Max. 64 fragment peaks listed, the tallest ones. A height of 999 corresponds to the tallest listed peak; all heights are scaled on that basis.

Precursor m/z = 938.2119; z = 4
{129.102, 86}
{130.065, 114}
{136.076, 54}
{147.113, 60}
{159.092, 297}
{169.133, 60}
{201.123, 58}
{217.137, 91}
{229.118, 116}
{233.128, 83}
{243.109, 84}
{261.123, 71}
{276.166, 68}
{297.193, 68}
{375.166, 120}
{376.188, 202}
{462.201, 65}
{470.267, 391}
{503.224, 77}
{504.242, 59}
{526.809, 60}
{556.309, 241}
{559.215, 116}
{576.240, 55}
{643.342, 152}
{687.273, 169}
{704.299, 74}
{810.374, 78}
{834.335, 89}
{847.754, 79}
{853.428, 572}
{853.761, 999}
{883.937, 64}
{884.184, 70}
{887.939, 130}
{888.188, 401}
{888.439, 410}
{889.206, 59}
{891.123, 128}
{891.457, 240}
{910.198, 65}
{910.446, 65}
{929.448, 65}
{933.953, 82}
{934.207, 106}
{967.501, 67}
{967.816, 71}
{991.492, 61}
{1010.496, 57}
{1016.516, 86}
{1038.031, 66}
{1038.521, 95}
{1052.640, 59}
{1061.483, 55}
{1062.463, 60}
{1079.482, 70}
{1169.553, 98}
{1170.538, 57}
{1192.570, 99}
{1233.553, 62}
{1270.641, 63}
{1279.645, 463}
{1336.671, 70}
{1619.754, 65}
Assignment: GGSPYNQFDIIPGDTLGGHTGPAGDSWLPAKSPPTNK
Confidence: 0.90
Calculated monoisotopic mass: 3748.8122 Da | Precursor error: +1.7 ppm | Explained intensity: 79% | Cleavages seen: 12 of 36 | Taxon: Homo sapiens
Labelled peaks: 147.113 -> y1+, 556.309 -> y5+, 643.342 -> y6+, 470.267 -> y9++, 526.809 -> y10++, 1038.031 -> y21++, 1279.645 -> y26++, 853.428 -> y26+++, 891.123 -> y27+++, 887.939 -> y34++++, 462.201 -> b5+, 576.240 -> b6+, 704.299 -> b7+, 1079.482 -> b10+, 1192.570 -> b11+, 129.102 -> y1-H2O+, 1270.641 -> y26-H2O++, 559.215 -> b6-NH3+, 687.273 -> b7-NH3+, 834.335 -> b8-NH3+, 1061.483 -> b10-H2O+, 1062.463 -> b10-NH3+, 933.953 -> parent-NH3++++, 201.123 -> internal-DI-CO, 229.118 -> internal-DI, 233.128 -> internal-PY-CO, 243.109 -> internal-NQ, 261.123 -> internal-PY, 297.193 -> internal-PAK, 375.166 -> internal-PYN, 376.188 -> internal-FDI, 503.224 -> internal-PYNQ, 136.076 -> Y immonium, 159.092 -> W immonium, 853.761 -> y26+++ isotope, 888.188 -> y34++++ isotope, 888.439 -> y34++++ 2nd isotope, 891.457 -> y27+++ isotope, 934.207 -> parent-NH3++++ isotope

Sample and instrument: The sample was taken from Homo sapiens. Recorded for this sample: strain: HEK293T; medium: DMEM with 10% fetal calf serum and 2 mM glutamine; method: Q Exactive, HCD, label-free. Enzyme: trypsin. The technique used to fragment the peptides was HCD.